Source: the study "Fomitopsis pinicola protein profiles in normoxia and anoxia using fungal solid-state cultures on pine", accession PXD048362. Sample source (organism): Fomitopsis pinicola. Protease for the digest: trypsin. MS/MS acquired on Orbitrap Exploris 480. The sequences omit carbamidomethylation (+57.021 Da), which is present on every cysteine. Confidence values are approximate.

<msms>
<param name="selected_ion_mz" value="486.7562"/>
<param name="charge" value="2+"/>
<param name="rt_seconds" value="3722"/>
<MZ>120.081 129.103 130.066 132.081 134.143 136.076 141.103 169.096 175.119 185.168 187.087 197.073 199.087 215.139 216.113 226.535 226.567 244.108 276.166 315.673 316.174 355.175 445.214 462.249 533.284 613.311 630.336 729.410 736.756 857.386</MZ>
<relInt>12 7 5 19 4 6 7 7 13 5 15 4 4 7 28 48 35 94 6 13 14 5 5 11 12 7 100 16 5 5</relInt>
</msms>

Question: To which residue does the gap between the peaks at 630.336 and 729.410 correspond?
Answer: The interval measures 99.074 and matches valine (V), residue mass 99.068.

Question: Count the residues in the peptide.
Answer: The peptide is 8 residues long.

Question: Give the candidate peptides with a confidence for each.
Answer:
#1 GWVPAWTR (prob. 0.99)

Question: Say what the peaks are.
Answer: 141.10 = internal PA-CO | 169.10 = internal PA | 175.12 = y1 | 216.11 = a2 | 244.11 = b2 | 276.17 = y2 | 315.67 = y5++ | 355.18 = internal PAW | 462.25 = y3 | 533.28 = y4 | 613.31 = y5-NH3 | 630.34 = y5 | 729.41 = y6

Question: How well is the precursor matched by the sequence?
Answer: Theory gives m/z 486.7561; the error is then +0.1 ppm.

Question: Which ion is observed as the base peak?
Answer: m/z 630.336 is identified as y5, representing the last 5 residues (PAWTR), charge 1+.

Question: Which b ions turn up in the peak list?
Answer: b2.